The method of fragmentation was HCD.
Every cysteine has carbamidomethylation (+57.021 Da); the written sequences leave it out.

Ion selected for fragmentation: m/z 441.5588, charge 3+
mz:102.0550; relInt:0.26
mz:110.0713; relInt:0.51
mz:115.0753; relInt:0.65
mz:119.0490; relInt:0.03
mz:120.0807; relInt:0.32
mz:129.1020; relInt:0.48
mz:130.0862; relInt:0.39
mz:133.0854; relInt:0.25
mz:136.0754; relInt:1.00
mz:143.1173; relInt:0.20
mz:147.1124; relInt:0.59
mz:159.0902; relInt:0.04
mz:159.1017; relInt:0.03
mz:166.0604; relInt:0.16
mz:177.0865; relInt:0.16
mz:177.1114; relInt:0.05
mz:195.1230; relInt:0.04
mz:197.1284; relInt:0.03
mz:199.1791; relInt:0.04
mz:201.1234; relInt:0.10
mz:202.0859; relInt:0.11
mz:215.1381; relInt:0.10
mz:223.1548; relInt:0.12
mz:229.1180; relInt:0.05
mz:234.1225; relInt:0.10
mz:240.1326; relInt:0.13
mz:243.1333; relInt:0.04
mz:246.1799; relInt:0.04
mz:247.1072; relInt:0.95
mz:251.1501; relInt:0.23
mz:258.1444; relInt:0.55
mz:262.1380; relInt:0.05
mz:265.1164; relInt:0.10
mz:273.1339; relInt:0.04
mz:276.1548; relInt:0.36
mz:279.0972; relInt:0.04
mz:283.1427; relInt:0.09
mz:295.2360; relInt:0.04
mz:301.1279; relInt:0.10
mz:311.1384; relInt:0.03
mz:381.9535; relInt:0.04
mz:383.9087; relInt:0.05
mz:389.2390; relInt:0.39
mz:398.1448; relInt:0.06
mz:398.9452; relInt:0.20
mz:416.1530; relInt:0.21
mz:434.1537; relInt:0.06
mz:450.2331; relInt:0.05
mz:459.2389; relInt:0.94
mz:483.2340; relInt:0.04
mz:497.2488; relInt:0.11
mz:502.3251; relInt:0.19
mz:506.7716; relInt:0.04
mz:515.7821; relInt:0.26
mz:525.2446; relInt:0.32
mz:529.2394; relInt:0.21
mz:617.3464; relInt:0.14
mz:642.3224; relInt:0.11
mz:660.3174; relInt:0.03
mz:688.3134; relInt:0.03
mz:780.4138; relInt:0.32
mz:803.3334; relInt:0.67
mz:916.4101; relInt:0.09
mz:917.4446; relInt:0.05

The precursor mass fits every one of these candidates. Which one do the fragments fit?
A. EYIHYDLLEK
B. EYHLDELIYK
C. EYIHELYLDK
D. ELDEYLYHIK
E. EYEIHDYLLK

A: EYIHYDLLEK. Matching the b and y ions to the spectrum gives 9 for A, 3 for B, 5 for C, 2 for D and 2 for E.

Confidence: 0.99
Fragment ions:
mz,ion
102.0550,a1
110.0713,imm H
129.1020,y1-H2O
130.0862,y1-NH3
136.0754,imm Y
147.1124,y1
195.1230,y3 2+
201.1234,int. DL-CO
215.1381,int. LE-CO
223.1548,int. IH-CO
229.1180,int. DL
243.1333,int. LE
251.1501,int. IH
258.1444,y2-H2O
265.1164,a2
273.1339,int. HY-CO
276.1548,y2
279.0972,int. YD
301.1279,int. HY
389.2390,y3
416.1530,int. HYD
450.2331,y7-H2O 2+
459.2389,y7 2+
502.3251,y4
506.7716,y8-H2O 2+
515.7821,y8 2+
525.2446,b4-H2O
529.2394,int. IHYD
617.3464,y5
688.3134,b5-H2O
780.4138,y6
803.3334,b6-H2O
916.4101,b7-H2O